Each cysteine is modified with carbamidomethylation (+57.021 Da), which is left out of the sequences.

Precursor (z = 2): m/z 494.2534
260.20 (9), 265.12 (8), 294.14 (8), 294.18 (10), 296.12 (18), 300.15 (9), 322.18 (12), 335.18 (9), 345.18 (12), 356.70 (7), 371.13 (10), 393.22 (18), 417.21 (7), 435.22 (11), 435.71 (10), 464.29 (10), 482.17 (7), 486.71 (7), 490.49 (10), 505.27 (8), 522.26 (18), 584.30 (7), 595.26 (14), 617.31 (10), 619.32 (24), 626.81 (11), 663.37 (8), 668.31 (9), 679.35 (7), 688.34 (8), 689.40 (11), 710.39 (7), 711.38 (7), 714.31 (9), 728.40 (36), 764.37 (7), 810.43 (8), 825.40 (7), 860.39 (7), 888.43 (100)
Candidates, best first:
  VCTYGLFK [0.98]
Formula: C46H70N10O12S | Calculated mass: 986.4895 Da | Mass error: +2.7 ppm | Explained intensity: 39% | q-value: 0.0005 | Precursor neutral mass: 986.492 Da | Order not fixed by the main ion series: T3-Y4, G5-L6, F7-K8
Identified fragments:
294.18 y2
464.29 y4
728.40 y6
888.43 y7
710.39 y6-H2O
711.38 y6-NH3
435.71 y7-H2O++
435.22 internal TYGL
482.17 internal CTYG

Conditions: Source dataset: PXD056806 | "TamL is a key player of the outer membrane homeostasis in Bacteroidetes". Taxonomy: Flavobacterium johnsoniae. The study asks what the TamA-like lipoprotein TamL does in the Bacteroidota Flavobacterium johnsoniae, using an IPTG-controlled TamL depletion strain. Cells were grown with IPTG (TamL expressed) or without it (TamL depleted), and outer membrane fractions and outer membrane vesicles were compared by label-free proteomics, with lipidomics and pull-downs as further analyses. Experimental condition: medium: CYE medium. Protein cleavage by trypsin. The data come from timsTOF Pro.